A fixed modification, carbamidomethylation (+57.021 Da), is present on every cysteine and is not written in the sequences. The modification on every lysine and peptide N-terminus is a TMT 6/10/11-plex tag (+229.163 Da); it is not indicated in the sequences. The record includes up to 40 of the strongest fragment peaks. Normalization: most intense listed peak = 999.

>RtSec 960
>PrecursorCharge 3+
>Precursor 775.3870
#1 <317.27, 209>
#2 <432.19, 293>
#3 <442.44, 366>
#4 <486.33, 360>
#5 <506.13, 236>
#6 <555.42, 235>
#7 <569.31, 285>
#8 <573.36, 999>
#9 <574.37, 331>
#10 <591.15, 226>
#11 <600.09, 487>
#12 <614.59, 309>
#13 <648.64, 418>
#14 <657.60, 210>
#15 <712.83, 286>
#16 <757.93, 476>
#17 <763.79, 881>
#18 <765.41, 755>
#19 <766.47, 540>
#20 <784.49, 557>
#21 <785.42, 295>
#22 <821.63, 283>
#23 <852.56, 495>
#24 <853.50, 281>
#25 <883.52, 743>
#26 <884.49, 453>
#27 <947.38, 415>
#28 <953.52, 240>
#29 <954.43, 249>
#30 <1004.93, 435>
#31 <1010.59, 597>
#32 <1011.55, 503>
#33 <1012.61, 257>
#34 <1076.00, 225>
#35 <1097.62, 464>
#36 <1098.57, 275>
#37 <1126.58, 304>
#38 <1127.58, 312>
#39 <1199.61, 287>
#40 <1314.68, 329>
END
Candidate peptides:
1) QGASPNVQDTSGTSPVHDAAR, near certain, 99%
Modifications: only the fixed ones
Protein match: Cyclin-dependent kinase 4 inhibitor D (CDKN2D, P55273)
Protein positions: 63-83
Protein's organism: Homo sapiens
Peaks accounted for:
- b4, 573.36
- y7, 765.41
- b7, 883.52
- y10, 1010.59
- b6, 784.49
- y8, 852.56
- y12^2, 600.09
- y11, 1097.62
- b7 M+1, 884.49
- b18^2, 1004.93
- b17^2, 947.38
- b3, 486.33
- b4 M+1, 574.37
- b11, 1314.68
- b10^2, 614.59
- b9, 1126.58
- b6 M+1, 785.42
- y4, 432.19
- y14-NH3^2 or y14-H2O^2, 712.83
- y5, 569.31
- y8 M+1, 853.50
- y11 M+1, 1098.57
- y9, 953.52
- y10^2, 506.13
- b4-H2O, 555.42
- b20^2, 1076.00
- y13^2, 657.60
- y3, 317.27

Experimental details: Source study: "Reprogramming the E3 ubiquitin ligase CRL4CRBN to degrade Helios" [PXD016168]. This one is from Homo sapiens. Experimental condition: run type: fraction series; strain: Jurkat; material: cells; health: T-cell acute lymphoblastic leukemia cell line; time: 4 hours; tmt channels: vehicle (DMSO) x3, ALV1 1 µM, ALV2 1 µM; fraction: 8. Proteins were cut into peptides with trypsin. Fragmentation by CID; spectra measured on Orbitrap Fusion Lumos. Fragment tolerance: 0.5 m/z.